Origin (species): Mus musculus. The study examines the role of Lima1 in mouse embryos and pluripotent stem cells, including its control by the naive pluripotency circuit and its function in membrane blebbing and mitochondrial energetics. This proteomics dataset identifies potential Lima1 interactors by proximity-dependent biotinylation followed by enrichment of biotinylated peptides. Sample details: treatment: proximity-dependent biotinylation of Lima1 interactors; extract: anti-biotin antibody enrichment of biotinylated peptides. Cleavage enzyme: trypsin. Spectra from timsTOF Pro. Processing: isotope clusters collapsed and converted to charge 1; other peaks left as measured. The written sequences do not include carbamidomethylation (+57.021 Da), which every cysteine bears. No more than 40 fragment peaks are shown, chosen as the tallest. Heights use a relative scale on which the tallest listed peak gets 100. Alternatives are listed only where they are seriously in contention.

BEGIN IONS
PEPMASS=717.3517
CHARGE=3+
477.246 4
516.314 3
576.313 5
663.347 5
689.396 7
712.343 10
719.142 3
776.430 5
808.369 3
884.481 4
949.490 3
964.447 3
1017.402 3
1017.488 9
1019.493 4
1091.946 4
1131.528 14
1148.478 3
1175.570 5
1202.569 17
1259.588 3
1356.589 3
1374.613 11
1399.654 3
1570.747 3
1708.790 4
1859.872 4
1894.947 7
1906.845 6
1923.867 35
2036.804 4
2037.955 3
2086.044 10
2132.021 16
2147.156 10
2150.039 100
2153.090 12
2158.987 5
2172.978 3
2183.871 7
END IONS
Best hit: LITDHHWNNAGDLM[Oxidation]DLIR
Match confidence: 0.99
Also possible: none in contention
Chemical formula: C93H144N28O29S
Precursor error: -2.0 ppm
Intensity explained: 60%
Bonds covered: 9 of 17
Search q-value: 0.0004
From protein: Translation initiation factor eIF2B subunit beta (Eif2b2, Q99LD9)
Position in protein: 45-62
Taxon: Mus musculus
Residues the ladder does not order: T3-H5, H6-N8, D15-R18
What each peak is:
516.314,y4
663.347,y5
776.430,y6
884.481,y8-CH4SO
1017.488,b8
1131.528,b9
1202.569,b10
1259.588,b11
1374.613,b12
1570.747,y13
1859.872,y16-CH4SO
1906.845,y16-NH3
1923.867,y16
2150.039,prec